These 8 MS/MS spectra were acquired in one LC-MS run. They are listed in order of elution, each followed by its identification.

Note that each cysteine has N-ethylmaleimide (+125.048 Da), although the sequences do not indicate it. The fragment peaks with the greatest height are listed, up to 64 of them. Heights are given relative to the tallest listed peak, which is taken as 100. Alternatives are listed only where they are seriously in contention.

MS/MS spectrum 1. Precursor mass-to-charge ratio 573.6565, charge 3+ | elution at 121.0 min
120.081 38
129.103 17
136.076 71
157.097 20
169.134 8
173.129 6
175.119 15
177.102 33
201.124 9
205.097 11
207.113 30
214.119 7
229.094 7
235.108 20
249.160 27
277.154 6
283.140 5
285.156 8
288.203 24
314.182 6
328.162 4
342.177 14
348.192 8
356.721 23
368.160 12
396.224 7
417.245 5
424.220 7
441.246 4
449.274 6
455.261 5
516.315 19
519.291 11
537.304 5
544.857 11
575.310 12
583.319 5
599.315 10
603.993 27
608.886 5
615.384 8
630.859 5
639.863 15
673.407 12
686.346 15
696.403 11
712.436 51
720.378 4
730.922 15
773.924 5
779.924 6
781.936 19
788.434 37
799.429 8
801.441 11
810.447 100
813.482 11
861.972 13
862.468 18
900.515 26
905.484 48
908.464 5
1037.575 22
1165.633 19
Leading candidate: VGGNLIQHSTPVVELR
Assignment confidence: very strong
Also possible: -
Explained peaks:
120.081 38 none
129.103 17 a2
136.076 71 none
157.097 20 b2
169.134 8 none
173.129 6 none
175.119 15 y1
177.102 33 none
201.124 9 none
205.097 11 none
207.113 30 none
214.119 7 b3
229.094 7 int GGN
235.108 20 none
249.160 27 none
277.154 6 none
283.140 5 none
285.156 8 int GNL
288.203 24 y2
314.182 6 none
328.162 4 b4
342.177 14 int GGNL
348.192 8 none
356.721 23 y6^2
368.160 12 none
396.224 7 none
417.245 5 y3
424.220 7 b5-NH3
441.246 4 b5
449.274 6 none
455.261 5 none
516.315 19 y4
519.291 11 y9^2
537.304 5 b6-NH3
544.857 11 none
575.310 12 none
583.319 5 y10^2
599.315 10 none
603.993 27 none
608.886 5 none
615.384 8 y5
630.859 5 y11-H2O^2
639.863 15 y11^2
673.407 12 none
686.346 15 none
696.403 11 y12^2
712.436 51 y6
720.378 4 none
730.922 15 none
773.924 5 none
779.924 6 none
781.936 19 y14^2
788.434 37 none
799.429 8 none
801.441 11 b8-H2O
810.447 100 y15^2
813.482 11 y7
861.972 13 none
862.468 18 none
900.515 26 y8
905.484 48 none
908.464 5 none
1037.575 22 y9
1165.633 19 y10

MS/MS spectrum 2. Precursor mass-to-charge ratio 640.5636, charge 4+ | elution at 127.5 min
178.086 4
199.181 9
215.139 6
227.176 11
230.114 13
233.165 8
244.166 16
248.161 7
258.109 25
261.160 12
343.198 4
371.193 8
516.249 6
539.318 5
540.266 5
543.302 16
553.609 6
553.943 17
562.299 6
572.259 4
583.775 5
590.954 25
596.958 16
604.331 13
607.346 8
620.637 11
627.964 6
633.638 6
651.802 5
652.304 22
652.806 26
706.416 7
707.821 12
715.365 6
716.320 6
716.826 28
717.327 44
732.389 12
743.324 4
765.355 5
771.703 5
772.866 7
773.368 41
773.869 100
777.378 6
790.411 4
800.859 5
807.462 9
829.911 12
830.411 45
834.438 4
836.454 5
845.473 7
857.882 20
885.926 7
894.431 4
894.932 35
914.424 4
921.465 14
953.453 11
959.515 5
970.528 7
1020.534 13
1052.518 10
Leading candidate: TQNEEFTHRDGVWNLQNEITK
Assignment confidence: strong
Also possible: -
Explained peaks:
178.086 4 none
199.181 9 none
215.139 6 none
227.176 11 none
230.114 13 b2
233.165 8 none
244.166 16 none
248.161 7 y2
258.109 25 none
261.160 12 none
343.198 4 none
371.193 8 none
516.249 6 none
539.318 5 none
540.266 5 none
543.302 16 none
553.609 6 none
553.943 17 none
562.299 6 none
572.259 4 b9^2
583.775 5 none
590.954 25 none
596.958 16 none
604.331 13 y5
607.346 8 none
620.637 11 none
627.964 6 none
633.638 6 none
651.802 5 none
652.304 22 none
652.806 26 none
706.416 7 none
707.821 12 b12^2
715.365 6 y6-NH3
716.320 6 none
716.826 28 none
717.327 44 none
732.389 12 y6
743.324 4 none
765.355 5 none
771.703 5 none
772.866 7 none
773.368 41 none
773.869 100 none
777.378 6 y19^3
790.411 4 none
800.859 5 b13^2
807.462 9 none
829.911 12 none
830.411 45 none
834.438 4 none
836.454 5 none
845.473 7 y7
857.882 20 b14^2
885.926 7 none
894.431 4 none
894.932 35 none
914.424 4 b15^2
921.465 14 none
953.453 11 none
959.515 5 y8
970.528 7 none
1020.534 13 none
1052.518 10 none
Likely co-fragmented peptide: FNNDKNLTYTVSYIPK (3+), giving 244.166 -> y2, 607.346 -> y5, 706.416 -> y6, 807.462 -> y7, 970.528 -> y8

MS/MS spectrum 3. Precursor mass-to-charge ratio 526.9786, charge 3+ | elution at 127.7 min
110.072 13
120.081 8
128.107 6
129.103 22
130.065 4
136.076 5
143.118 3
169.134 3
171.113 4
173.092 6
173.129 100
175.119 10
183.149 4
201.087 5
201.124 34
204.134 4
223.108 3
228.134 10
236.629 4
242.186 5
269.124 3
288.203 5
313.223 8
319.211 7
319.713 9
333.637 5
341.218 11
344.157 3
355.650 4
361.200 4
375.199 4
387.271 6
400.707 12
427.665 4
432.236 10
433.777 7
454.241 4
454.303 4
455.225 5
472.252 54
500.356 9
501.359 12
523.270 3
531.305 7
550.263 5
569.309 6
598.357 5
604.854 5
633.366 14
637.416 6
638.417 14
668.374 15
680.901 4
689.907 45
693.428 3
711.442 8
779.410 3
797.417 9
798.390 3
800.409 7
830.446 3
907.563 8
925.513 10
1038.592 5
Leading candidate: TVLGGILKEPVPGNGK
Assignment confidence: very strong
Also possible: -
Explained peaks:
110.072 13 none
120.081 8 none
128.107 6 none
129.103 22 y1-H2O
130.065 4 none
136.076 5 none
143.118 3 int LG-CO
169.134 3 none
171.113 4 int LG
173.092 6 none
173.129 100 a2
175.119 10 none
183.149 4 none
201.087 5 none
201.124 34 b2
204.134 4 y2
223.108 3 none
228.134 10 int LGG
236.629 4 y5^2
242.186 5 int LK
269.124 3 int PGN
288.203 5 none
313.223 8 none
319.211 7 none
319.713 9 none
333.637 5 none
341.218 11 int LGGI
344.157 3 none
355.650 4 none
361.200 4 none
375.199 4 y4
387.271 6 none
400.707 12 none
427.665 4 none
432.236 10 none
433.777 7 none
454.241 4 none
454.303 4 none
455.225 5 y5-NH3
472.252 54 y5
500.356 9 none
501.359 12 none
523.270 3 none
531.305 7 none
550.263 5 none
569.309 6 none
598.357 5 none
604.854 5 y12^2
633.366 14 y13^2
637.416 6 none
638.417 14 none
668.374 15 y7
680.901 4 y14-H2O^2
689.907 45 y14^2
693.428 3 none
711.442 8 none
779.410 3 y8-H2O
797.417 9 y8
798.390 3 none
800.409 7 none
830.446 3 none
907.563 8 none
925.513 10 y9
1038.592 5 y10

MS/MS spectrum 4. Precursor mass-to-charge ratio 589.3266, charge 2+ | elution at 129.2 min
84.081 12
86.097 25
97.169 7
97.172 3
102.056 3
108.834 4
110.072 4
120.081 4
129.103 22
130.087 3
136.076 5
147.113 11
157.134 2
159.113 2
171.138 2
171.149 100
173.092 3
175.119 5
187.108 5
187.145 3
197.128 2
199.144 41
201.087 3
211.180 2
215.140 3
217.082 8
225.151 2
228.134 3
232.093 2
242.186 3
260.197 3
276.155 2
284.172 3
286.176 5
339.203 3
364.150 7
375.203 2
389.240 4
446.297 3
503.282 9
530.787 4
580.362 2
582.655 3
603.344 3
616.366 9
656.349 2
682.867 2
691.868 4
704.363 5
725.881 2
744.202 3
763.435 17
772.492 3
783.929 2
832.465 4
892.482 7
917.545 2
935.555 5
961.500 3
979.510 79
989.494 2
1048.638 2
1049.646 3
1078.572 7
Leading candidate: VVSEFINLEK
Assignment confidence: very strong
Also possible: -
Explained peaks:
84.081 12 Imm-K-NH3
86.097 25 Imm-L/I
97.169 7 none
97.172 3 none
102.056 3 Imm-E
108.834 4 none
110.072 4 none
120.081 4 Imm-F
129.103 22 y1-H2O
130.087 3 y1-NH3
136.076 5 none
147.113 11 y1
157.134 2 none
159.113 2 int VS-CO
171.138 2 none
171.149 100 a2
173.092 3 none
175.119 5 none
187.108 5 int VS
187.145 3 none
197.128 2 none
199.144 41 b2
201.087 3 none
211.180 2 none
215.140 3 none
217.082 8 int SE
225.151 2 none
228.134 3 int IN
232.093 2 none
242.186 3 none
260.197 3 none
276.155 2 y2
284.172 3 none
286.176 5 b3
339.203 3 none
364.150 7 int SEF
375.203 2 int FIN
389.240 4 y3
446.297 3 none
503.282 9 y4
530.787 4 y9-H2O^2
580.362 2 none
582.655 3 none
603.344 3 none
616.366 9 y5
656.349 2 none
682.867 2 none
691.868 4 none
704.363 5 none
725.881 2 none
744.202 3 none
763.435 17 y6
772.492 3 none
783.929 2 none
832.465 4 none
892.482 7 y7
917.545 2 none
935.555 5 none
961.500 3 y8-H2O
979.510 79 y8
989.494 2 none
1048.638 2 none
1049.646 3 none
1078.572 7 y9

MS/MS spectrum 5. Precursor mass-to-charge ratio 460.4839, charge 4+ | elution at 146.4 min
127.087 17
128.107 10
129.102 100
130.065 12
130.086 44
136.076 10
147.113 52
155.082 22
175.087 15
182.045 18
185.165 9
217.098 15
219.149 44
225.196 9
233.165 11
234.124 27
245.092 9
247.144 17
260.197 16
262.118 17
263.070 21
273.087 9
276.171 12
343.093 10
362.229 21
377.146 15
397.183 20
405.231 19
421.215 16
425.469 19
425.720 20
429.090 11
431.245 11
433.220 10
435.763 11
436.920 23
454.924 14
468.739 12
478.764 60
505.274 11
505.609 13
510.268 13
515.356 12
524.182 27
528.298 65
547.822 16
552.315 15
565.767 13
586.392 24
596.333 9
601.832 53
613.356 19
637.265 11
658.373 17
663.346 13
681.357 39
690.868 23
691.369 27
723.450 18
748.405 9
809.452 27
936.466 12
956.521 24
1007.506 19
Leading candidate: NFDM[Oxidation]IFVFKEYNKK
Assignment confidence: very strong
Also possible: -
Explained peaks:
127.087 17 none
128.107 10 none
129.102 100 y1-H2O
130.065 12 none
130.086 44 y1-NH3
136.076 10 Imm-Y
147.113 52 y1
155.082 22 none
175.087 15 none
182.045 18 none
185.165 9 none
217.098 15 none
219.149 44 int FV-CO
225.196 9 none
233.165 11 none
234.124 27 a2
245.092 9 b2-NH3
247.144 17 int FV
260.197 16 none
262.118 17 b2
263.070 21 int DM[Oxidation]
273.087 9 none
276.171 12 int FK
343.093 10 none
362.229 21 none
377.146 15 b3
397.183 20 none
405.231 19 y6^2
421.215 16 none
425.469 19 none
425.720 20 none
429.090 11 none
431.245 11 none
433.220 10 none
435.763 11 none
436.920 23 none
454.924 14 none
468.739 12 none
478.764 60 y7^2
505.274 11 none
505.609 13 none
510.268 13 none
515.356 12 none
524.182 27 b4
528.298 65 y8^2
547.822 16 none
552.315 15 y4
565.767 13 none
586.392 24 none
596.333 9 none
601.832 53 y9^2
613.356 19 none
637.265 11 b5
658.373 17 y10^2
663.346 13 y5-H2O
681.357 39 y5
690.868 23 none
691.369 27 none
723.450 18 none
748.405 9 none
809.452 27 y6
936.466 12 none
956.521 24 y7
1007.506 19 none

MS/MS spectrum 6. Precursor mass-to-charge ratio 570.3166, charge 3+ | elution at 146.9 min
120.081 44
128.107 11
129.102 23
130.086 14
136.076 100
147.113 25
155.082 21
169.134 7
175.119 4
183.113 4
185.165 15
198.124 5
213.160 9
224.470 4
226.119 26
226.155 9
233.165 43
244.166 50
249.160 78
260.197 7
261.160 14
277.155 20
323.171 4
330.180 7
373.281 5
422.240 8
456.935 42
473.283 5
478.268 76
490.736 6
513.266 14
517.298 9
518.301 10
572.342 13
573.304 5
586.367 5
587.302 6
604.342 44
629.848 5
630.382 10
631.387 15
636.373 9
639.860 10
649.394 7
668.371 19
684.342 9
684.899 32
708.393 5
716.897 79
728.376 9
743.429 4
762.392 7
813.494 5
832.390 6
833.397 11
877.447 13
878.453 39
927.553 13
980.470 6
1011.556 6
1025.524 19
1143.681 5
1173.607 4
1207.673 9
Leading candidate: LYPGAPVSM[Oxidation]KFELLK
Assignment confidence: very strong
Also possible: -
Explained peaks:
120.081 44 Imm-F
128.107 11 none
129.102 23 y1-H2O
130.086 14 y1-NH3
136.076 100 Imm-Y
147.113 25 y1
155.082 21 int PG
169.134 7 none
175.119 4 none
183.113 4 none
185.165 15 none
198.124 5 none
213.160 9 none
224.470 4 none
226.119 26 int PGA
226.155 9 none
233.165 43 none
244.166 50 none
249.160 78 a2
260.197 7 y2
261.160 14 none
277.155 20 b2
323.171 4 int PGAP
330.180 7 none
373.281 5 y3
422.240 8 int PGAPV
456.935 42 none
473.283 5 none
478.268 76 y13^3
490.736 6 none
513.266 14 none
517.298 9 none
518.301 10 int KFEL
572.342 13 y10-CH4SO^2
573.304 5 none
586.367 5 none
587.302 6 none
604.342 44 y10^2
629.848 5 none
630.382 10 none
631.387 15 y5-H2O
636.373 9 y12-CH4SO^2
639.860 10 y11^2
649.394 7 y5
668.371 19 y12^2
684.342 9 none
684.899 32 y13-CH4SO^2
708.393 5 none
716.897 79 y13^2
728.376 9 none
743.429 4 none
762.392 7 none
813.494 5 none
832.390 6 none
833.397 11 none
877.447 13 none
878.453 39 none
927.553 13 none
980.470 6 none
1011.556 6 y8
1025.524 19 none
1143.681 5 y10-CH4SO
1173.607 4 none
1207.673 9 y10

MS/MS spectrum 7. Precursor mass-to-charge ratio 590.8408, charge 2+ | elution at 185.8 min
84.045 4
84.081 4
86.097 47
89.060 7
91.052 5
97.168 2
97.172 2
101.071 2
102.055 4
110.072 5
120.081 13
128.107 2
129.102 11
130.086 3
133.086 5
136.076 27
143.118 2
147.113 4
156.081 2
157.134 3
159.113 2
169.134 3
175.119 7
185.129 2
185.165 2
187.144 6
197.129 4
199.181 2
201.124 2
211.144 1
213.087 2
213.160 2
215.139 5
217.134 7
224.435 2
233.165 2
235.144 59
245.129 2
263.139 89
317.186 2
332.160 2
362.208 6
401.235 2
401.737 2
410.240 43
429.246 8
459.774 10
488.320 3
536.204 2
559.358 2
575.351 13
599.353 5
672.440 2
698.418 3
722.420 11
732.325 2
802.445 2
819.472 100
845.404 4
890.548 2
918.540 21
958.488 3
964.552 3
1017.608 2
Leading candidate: YVVPFSSILR
Assignment confidence: very strong
Also possible: -
Explained peaks:
84.045 4 none
84.081 4 none
86.097 47 Imm-L/I
89.060 7 none
91.052 5 none
97.168 2 none
97.172 2 none
101.071 2 none
102.055 4 none
110.072 5 none
120.081 13 Imm-F
128.107 2 none
129.102 11 none
130.086 3 none
133.086 5 none
136.076 27 Imm-Y
143.118 2 none
147.113 4 none
156.081 2 none
157.134 3 none
159.113 2 none
169.134 3 int VP-CO
175.119 7 y1
185.129 2 none
185.165 2 none
187.144 6 none
197.129 4 int VP
199.181 2 none
201.124 2 int SI
211.144 1 none
213.087 2 none
213.160 2 none
215.139 5 none
217.134 7 none
224.435 2 none
233.165 2 none
235.144 59 a2
245.129 2 b2-H2O
263.139 89 b2
317.186 2 none
332.160 2 int PFS
362.208 6 b3
401.235 2 y7-H2O^2
401.737 2 none
410.240 43 y7^2
429.246 8 none
459.774 10 y8^2
488.320 3 y4
536.204 2 none
559.358 2 none
575.351 13 y5
599.353 5 none
672.440 2 none
698.418 3 none
722.420 11 y6
732.325 2 none
802.445 2 y7-NH3
819.472 100 y7
845.404 4 none
890.548 2 none
918.540 21 y8
958.488 3 none
964.552 3 none
1017.608 2 y9

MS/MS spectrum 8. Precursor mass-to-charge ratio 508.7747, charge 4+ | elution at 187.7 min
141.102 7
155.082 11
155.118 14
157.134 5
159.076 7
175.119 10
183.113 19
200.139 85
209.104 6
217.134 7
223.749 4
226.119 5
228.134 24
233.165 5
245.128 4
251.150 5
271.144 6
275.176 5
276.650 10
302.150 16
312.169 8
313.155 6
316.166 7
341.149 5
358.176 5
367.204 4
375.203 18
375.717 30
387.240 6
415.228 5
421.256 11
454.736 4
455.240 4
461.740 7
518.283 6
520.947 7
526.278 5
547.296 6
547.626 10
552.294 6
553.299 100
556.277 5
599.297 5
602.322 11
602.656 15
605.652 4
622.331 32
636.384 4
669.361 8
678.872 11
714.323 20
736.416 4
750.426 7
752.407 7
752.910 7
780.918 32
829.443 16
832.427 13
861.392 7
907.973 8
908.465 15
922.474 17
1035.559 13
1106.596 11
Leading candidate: NLFPGFLHALGDNKSFVR
Assignment confidence: very strong
Also possible: -
Explained peaks:
141.102 7 none
155.082 11 int PG
155.118 14 none
157.134 5 none
159.076 7 none
175.119 10 y1
183.113 19 none
200.139 85 a2
209.104 6 int HA
217.134 7 int FP-CO
223.749 4 none
226.119 5 none
228.134 24 b2
233.165 5 none
245.128 4 int FP
251.150 5 int LH
271.144 6 none
275.176 5 none
276.650 10 none
302.150 16 int FPG
312.169 8 none
313.155 6 none
316.166 7 none
341.149 5 none
358.176 5 b3-NH3
367.204 4 y6-NH3^2
375.203 18 b3
375.717 30 y6^2
387.240 6 none
415.228 5 y11^3
421.256 11 y3
454.736 4 none
455.240 4 b8-NH3^2
461.740 7 y8^2
518.283 6 y9^2
520.947 7 y14^3
526.278 5 none
547.296 6 b10-NH3^2
547.626 10 none
552.294 6 int PGFLH
553.299 100 y15^3
556.277 5 none
599.297 5 none
602.322 11 y16^3
602.656 15 y16^3 M+1
605.652 4 none
622.331 32 y11^2
636.384 4 y5
669.361 8 none
678.872 11 y12^2
714.323 20 none
736.416 4 none
750.426 7 y6
752.407 7 y13^2
752.910 7 y13^2 M+1
780.918 32 y14^2
829.443 16 y15^2
832.427 13 none
861.392 7 none
907.973 8 none
908.465 15 none
922.474 17 y8
1035.559 13 y9
1106.596 11 y10

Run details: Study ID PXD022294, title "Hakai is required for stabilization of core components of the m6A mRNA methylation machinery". The sample was obtained from Drosophila melanogaster. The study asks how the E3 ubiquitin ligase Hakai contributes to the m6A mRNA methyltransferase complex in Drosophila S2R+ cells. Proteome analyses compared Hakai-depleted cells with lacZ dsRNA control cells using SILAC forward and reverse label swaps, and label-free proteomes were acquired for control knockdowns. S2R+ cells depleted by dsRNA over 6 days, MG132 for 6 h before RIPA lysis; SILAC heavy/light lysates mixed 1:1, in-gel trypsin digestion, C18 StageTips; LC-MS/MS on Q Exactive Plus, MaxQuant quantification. Experimental condition: strain: S2R+; material: cells; genotype: control knockdown (lacZ dsRNA). The enzyme used for digestion was trypsin. Fragmentation was carried out by HCD, with Q Exactive Plus as the instrument.